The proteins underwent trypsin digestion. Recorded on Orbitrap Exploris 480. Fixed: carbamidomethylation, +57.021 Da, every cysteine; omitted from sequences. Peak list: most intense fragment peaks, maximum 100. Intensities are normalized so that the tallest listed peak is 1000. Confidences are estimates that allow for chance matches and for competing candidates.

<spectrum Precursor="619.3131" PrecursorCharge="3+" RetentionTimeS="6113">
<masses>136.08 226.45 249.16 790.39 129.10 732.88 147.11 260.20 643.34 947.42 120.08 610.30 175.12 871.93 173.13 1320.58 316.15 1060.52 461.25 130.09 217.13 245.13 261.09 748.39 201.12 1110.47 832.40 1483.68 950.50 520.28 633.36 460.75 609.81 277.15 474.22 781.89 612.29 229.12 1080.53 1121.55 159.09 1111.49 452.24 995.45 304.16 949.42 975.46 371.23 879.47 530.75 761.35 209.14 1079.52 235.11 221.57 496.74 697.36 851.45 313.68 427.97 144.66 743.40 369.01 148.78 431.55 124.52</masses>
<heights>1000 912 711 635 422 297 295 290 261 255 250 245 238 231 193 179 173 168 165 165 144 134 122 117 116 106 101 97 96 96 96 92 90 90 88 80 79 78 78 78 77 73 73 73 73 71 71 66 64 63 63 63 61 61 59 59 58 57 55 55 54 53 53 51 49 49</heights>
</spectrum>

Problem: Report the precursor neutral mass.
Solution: Neutral mass = 3 × (m/z − 1.00728) = 1854.917 Da.

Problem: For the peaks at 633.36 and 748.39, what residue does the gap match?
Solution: The residue mass of aspartate (D) is 115.03, which matches the gap of 115.03.

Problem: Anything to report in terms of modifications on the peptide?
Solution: Negative.

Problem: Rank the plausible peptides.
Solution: LYDAGRDGFIDLMELK, probability 0.99

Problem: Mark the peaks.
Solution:
y1: 147.11
y2: 260.20
y4: 520.28
y5: 633.36
y6: 748.39
y12++: 697.36
y13++: 732.88
y14++: 790.39
y15++: 871.93
b2: 277.15
b9: 995.45
b11++: 612.29
y1-H2O: 129.10
y1-NH3: 130.09
y3-H2O: 371.23
a2: 249.16
int ID-CO: 201.12
int ID: 229.12
int ME: 261.09
imm. F: 120.08
imm. Y: 136.08

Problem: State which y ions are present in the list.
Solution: y1, y2, y4, y5, y6, y12, y13, y14 and y15.

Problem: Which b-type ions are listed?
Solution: b2, b9 and b11.